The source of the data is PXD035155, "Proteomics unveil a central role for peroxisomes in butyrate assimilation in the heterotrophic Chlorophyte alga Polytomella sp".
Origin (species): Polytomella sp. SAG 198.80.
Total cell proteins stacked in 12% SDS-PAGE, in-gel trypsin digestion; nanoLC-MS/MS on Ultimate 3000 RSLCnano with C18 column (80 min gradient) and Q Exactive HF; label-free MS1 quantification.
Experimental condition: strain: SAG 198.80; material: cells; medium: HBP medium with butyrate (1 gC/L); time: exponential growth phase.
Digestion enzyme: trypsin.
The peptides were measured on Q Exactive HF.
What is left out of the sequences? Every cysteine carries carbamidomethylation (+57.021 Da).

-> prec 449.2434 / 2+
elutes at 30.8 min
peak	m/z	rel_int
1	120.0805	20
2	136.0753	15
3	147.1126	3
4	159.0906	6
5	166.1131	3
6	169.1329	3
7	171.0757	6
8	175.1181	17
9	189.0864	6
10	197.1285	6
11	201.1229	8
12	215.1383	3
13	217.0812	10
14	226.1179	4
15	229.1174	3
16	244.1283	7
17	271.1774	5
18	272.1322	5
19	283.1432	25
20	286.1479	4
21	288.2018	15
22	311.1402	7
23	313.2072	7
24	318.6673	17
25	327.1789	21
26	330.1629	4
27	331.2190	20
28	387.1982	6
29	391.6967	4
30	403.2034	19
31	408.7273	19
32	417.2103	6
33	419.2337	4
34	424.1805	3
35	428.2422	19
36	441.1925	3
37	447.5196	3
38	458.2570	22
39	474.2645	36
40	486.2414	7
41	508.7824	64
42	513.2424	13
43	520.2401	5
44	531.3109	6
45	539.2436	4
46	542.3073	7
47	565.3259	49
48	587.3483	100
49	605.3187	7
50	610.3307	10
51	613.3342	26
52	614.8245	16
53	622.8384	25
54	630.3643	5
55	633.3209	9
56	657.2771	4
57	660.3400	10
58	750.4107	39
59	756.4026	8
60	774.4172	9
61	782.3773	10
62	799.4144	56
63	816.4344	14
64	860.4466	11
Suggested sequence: FYLGELR, probability 98%
Molecular formula: C43H64N10O11
Calculated mass: 896.4756 Da
Error: -3.7 ppm
Intensity explained: 31%
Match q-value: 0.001
Measured neutral mass: 896.472 Da
Annotated peaks:
587.3483 y5
750.4107 y6
474.2645 y4
283.1432 a2
120.0805 immonium F
175.1181 y1
288.2018 y2
136.0753 immonium Y
311.1402 b2
271.1774 y2-NH3